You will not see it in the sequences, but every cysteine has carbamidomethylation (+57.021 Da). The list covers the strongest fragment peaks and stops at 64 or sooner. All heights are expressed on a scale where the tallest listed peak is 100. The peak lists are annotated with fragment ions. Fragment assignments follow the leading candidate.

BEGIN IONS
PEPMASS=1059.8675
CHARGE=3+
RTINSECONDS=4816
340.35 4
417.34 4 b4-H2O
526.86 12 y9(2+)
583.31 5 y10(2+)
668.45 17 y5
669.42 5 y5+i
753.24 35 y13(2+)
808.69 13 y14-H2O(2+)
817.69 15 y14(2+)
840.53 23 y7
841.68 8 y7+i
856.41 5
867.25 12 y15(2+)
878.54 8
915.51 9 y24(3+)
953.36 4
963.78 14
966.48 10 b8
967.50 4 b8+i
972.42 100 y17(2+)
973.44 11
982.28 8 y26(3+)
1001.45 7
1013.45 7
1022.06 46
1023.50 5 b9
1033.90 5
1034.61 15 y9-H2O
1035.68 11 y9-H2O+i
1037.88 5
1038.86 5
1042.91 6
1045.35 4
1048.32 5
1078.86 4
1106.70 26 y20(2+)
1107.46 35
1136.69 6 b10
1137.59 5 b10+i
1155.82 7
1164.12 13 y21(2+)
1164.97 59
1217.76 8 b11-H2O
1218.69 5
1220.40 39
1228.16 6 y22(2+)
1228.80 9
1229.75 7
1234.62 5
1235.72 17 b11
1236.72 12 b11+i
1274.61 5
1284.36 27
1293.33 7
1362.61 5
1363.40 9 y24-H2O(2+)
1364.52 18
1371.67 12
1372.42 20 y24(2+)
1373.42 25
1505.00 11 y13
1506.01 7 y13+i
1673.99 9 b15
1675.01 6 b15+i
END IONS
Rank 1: YASICQQN[Deamidated]GIVPIVEPEILPDGDHDLKR
Confidence: 0.90
Modifications: deamidation on N8; Formula: C139H221N37O46S; Explained intensity: 54%; Cleavages seen: 15 of 27; Order not shown by the fragments: Y1-A2, S3-I4, C5-Q6, P12-I13, P16-I18, P20-D21, G22-D23, H24-R28

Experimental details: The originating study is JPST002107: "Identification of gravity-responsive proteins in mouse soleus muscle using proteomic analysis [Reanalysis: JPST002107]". The sample analysed here came from Mus musculus. Conditions of this sample: strain: C57BL/6J; material: soleus muscle; treatment: hypergravity. Proteins were digested with trypsin. Instrument used: LTQ Orbitrap Elite. Fragments were measured at unit resolution, so match them within 0.5 m/z.